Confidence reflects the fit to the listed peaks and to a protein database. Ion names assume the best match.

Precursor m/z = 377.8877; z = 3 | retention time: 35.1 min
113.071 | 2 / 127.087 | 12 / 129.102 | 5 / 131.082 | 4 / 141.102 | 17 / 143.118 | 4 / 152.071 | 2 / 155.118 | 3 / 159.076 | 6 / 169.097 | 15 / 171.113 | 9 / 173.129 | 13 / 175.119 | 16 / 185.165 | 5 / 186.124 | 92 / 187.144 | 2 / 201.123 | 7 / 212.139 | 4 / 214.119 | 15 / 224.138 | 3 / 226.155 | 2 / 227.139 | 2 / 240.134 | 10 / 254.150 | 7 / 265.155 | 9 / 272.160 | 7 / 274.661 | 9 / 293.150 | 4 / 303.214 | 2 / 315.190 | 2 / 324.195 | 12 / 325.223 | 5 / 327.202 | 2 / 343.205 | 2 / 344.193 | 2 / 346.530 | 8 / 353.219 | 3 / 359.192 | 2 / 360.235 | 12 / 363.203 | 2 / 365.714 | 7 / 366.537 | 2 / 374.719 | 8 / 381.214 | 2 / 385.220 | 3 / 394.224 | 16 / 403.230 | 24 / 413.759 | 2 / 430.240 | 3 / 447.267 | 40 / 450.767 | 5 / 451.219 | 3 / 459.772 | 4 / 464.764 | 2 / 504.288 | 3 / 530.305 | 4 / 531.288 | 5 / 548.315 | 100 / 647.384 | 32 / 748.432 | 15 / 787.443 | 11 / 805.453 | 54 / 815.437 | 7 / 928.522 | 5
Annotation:
175.119,y1 +R
303.214,y2 +K
360.235,y3 +G
447.267,y4 +S
224.138,y4^2
548.315,y5 +T
274.661,y5^2
647.384,y6 +V
324.195,y6^2
748.432,y7 +T
374.719,y7^2
805.453,y8 +G
403.230,y8^2
459.772,y9^2 +I
214.119,b2 +NV
327.202,b3 +I
343.205,y3-NH3
430.240,y4-NH3
530.305,y5-H2O
531.288,y5-NH3
315.190,y6-H2O^2
365.714,y7-H2O^2
787.443,y8-H2O
394.224,y8-H2O^2
450.767,y9-H2O^2
186.124,a2
131.082,int. GT-CO
143.118,int. IG-CO
159.076,int. GT
171.113,int. IG
173.129,int. TV-CO
201.123,int. TV
254.150,int. IGT-H2O
272.160,int. IGT
359.192,int. GTVT
Possible sequences:
  NVIGTVTSGKR 99%
Chemical formula: C47H86N16O16; Calculated mass: 1130.6408 Da; Precursor mass error: +0.4 ppm; Bonds covered: 9 of 10; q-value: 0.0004; Organism: Homo sapiens; Residues the ladder does not order: N1-V2

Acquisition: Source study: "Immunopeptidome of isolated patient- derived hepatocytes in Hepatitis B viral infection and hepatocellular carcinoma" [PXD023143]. This one is from Homo sapiens. No digest: the peptides were measured without adding a protease. Setup: Orbitrap Fusion Lumos, HCD.